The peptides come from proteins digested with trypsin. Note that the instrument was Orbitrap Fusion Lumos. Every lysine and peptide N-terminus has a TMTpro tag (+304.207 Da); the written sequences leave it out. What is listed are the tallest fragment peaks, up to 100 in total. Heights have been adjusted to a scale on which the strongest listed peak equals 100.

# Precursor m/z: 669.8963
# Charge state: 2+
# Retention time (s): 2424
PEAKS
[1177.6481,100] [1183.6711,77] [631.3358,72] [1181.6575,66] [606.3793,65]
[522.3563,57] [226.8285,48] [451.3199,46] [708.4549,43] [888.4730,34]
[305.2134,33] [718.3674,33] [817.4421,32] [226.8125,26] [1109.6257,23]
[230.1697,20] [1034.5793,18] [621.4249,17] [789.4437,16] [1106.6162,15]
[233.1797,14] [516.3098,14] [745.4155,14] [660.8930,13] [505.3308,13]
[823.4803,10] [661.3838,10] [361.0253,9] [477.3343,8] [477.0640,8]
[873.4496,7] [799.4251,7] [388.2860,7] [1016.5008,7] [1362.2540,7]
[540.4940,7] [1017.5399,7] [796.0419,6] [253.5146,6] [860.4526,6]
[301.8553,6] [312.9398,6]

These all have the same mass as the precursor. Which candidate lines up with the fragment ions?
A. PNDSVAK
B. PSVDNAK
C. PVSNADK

Choice A, PNDSVAK. Matched b and y fragment ions: 10 for A, 4 for B and 2 for C.

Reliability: 99%
Assignments: whole tag = 305.2134 | y1 = 451.3199 | y2-NH3 = 505.3308 | b2 = 516.3098 | y2 = 522.3563 | y3 = 621.4249 | b3 = 631.3358 | p-H2O++ = 660.8930 | p-NH3++ = 661.3838 | y4 = 708.4549 | b4 = 718.3674 | a5 = 789.4437 | b5-H2O = 799.4251 | b5 = 817.4421 | y5 = 823.4803 | b6 = 888.4730